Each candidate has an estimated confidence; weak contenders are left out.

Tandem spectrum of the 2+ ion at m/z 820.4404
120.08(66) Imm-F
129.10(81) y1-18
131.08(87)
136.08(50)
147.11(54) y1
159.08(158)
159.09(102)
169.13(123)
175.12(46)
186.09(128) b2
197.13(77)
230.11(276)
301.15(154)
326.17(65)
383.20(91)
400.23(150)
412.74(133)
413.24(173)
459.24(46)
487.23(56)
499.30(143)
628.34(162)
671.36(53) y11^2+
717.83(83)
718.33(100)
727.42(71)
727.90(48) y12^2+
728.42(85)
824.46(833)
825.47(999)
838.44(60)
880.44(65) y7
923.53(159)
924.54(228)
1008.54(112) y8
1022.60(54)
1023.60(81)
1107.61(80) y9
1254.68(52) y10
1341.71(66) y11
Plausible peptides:
1. ANLSFVKENETFLK (high)
Theoretical neutral mass: 1638.8617 Da
Error: +2.8 ppm
Bond coverage: 7 of 13
Protein's organism: Cellulophaga lytica
Precursor neutral mass: 1638.866 Da
Residues the ladder does not order: A1-N2, E8-L13
Further peaks fit a co-eluting peptide: SAAAWEQGKFNNEVVPVEVPQR, charge 3, m/z 819.09; its peaks: 159.08 [b2], 175.12 [y1], 230.11 [b3], 301.15 [b4], 400.23 [y3], 487.23 [b5], 499.30 [y4], 628.34 [y5], 824.46 [y7], 923.53 [y8], 1022.60 [y9]

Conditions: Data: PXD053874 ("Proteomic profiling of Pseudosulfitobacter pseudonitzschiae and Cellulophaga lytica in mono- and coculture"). Organisms in this study: Cellulophaga lytica and Pseudosulfitobacter pseudonitzschiae. Proteolysis: trypsin. Acquisition details: instrument Orbitrap Exploris 480, fragmentation HCD.